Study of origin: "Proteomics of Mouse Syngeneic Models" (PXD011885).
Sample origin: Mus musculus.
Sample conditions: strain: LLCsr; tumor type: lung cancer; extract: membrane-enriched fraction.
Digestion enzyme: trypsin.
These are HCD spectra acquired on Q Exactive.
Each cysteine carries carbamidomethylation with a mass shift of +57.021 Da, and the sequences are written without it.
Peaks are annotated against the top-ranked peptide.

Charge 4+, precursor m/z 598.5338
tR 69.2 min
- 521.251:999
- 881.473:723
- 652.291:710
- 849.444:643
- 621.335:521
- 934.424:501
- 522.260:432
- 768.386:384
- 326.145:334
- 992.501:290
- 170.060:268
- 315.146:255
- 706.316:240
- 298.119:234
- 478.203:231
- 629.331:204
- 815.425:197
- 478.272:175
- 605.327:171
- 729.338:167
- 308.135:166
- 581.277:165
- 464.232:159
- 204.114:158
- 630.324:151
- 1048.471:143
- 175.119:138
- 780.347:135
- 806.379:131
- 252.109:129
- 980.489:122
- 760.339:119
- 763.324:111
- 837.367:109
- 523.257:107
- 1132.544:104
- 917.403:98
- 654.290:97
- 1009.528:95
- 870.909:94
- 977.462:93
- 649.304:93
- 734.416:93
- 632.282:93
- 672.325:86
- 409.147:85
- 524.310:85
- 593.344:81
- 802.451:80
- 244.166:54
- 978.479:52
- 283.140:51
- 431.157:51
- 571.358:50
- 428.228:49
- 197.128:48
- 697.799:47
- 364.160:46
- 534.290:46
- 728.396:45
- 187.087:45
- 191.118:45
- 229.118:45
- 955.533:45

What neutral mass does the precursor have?
2390.106 Da, from (m/z − 1.00728) × 4.

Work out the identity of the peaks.
y1 = 175.119, int. PV = 197.128, int. ID = 229.118, int. HN = 252.109, int. PGQ = 283.140, b3-H2O = 308.135, b3 = 326.145, int. PEH = 364.160, y4 = 464.232, int. PEHN = 478.203, y5 = 521.251, b5 = 522.260, int. PVVID = 524.310, a6 = 593.344, b6 = 621.335, int. PEHNPG = 632.282, y6 = 652.291, b12++ = 672.325, y13-NH3++ = 697.799, y13++ = 706.316, b13++ = 729.338, b7 = 734.416, y7-NH3 = 763.324, y7 = 780.347, b15++ = 806.379, y8 = 837.367, b8 = 849.444, y9-NH3 = 917.403, y9 = 934.424, b9 = 980.489, y10 = 1048.471

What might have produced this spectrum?
TSHPVVIDMPEHNPGQMGGTMR [99%]

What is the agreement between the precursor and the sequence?
m/z (calc) = 598.5305; error = +5.5 ppm.

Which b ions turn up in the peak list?
b3, b5, b6, b7, b8, b9, b12, b13 and b15.